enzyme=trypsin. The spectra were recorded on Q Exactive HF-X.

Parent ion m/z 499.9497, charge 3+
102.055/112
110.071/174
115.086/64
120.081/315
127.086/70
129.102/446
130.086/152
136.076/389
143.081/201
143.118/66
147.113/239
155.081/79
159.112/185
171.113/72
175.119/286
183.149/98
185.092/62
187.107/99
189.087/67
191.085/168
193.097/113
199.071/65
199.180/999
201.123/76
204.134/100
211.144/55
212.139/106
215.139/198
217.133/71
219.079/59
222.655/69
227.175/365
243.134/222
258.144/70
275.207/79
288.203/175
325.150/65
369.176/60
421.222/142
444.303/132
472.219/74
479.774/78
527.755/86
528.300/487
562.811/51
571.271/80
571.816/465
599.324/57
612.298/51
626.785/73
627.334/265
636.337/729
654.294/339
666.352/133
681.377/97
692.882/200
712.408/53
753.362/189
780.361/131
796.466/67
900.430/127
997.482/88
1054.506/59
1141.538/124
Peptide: LLESPSAALGDIRR
ID confidence: 0.99
PTMs: none; Molecular formula: C64H112N20O21; Theoretical neutral mass: 1496.8311 Da; Precursor mass error: -2.5 ppm; Bonds covered: 8 of 13; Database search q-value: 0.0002; Stretches of unproven order: A7-D11, I12-R13
Interpreted peaks:
175.119 y(1)
444.303 y(3)
222.655 y(3)++
479.774 y(9)++
528.300 y(10)++
571.816 y(11)++
636.337 y(12)++
692.882 y(13)++
227.175 b(2)
627.334 b(6)
599.324 y(5)-NH3
712.408 y(6)-NH3
562.811 y(11)-H2O++
199.180 a(2)
102.055 imm E